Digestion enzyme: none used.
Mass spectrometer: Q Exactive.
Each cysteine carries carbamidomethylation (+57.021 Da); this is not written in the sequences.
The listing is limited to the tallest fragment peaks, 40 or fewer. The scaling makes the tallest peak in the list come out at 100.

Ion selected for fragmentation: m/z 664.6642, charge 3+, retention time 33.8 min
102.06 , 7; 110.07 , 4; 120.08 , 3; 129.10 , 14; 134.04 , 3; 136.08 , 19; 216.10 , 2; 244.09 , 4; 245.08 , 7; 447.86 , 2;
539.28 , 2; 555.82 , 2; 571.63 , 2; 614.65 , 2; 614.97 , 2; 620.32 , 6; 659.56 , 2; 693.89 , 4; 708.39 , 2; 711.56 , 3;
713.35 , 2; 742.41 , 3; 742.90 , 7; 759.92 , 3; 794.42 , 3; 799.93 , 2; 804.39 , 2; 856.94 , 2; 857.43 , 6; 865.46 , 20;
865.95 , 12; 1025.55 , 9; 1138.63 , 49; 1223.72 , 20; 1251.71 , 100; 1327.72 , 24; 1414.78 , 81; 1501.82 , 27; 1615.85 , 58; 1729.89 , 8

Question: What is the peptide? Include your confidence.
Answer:
1. IRTSRPENAIIYSNNED 0.99

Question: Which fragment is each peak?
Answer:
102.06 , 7 Imm-E; 110.07 , 4 ?; 120.08 , 3 ?; 129.10 , 14 ?; 134.04 , 3 y(1); 136.08 , 19 Imm-Y; 216.10 , 2 EN-28 internal; 244.09 , 4 EN internal; 245.08 , 7 y(2)-18; 447.86 , 2 ?;
539.28 , 2 ?; 555.82 , 2 ?; 571.63 , 2 ?; 614.65 , 2 ?; 614.97 , 2 ?; 620.32 , 6 ?; 659.56 , 2 ?; 693.89 , 4 ?; 708.39 , 2 ?; 711.56 , 3 ?;
713.35 , 2 ?; 742.41 , 3 b(13)-18(2+); 742.90 , 7 b(13)-17(2+); 759.92 , 3 ?; 794.42 , 3 ?; 799.93 , 2 ?; 804.39 , 2 ?; 856.94 , 2 b(15)-17(2+); 857.43 , 6 ?; 865.46 , 20 b(15)(2+);
865.95 , 12 ?; 1025.55 , 9 b(9); 1138.63 , 49 b(10); 1223.72 , 20 a(11); 1251.71 , 100 b(11); 1327.72 , 24 ?; 1414.78 , 81 b(12); 1501.82 , 27 b(13); 1615.85 , 58 b(14); 1729.89 , 8 b(15)

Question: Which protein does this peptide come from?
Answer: Transketolase (Tkt, P40142), residues 470 to 486.

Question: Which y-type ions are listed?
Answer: y1.

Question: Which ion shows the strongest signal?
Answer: The peak at m/z 1251.71 is assigned to b(11), which represents the first 11 residues (IRTSRPENAII), charge 1+.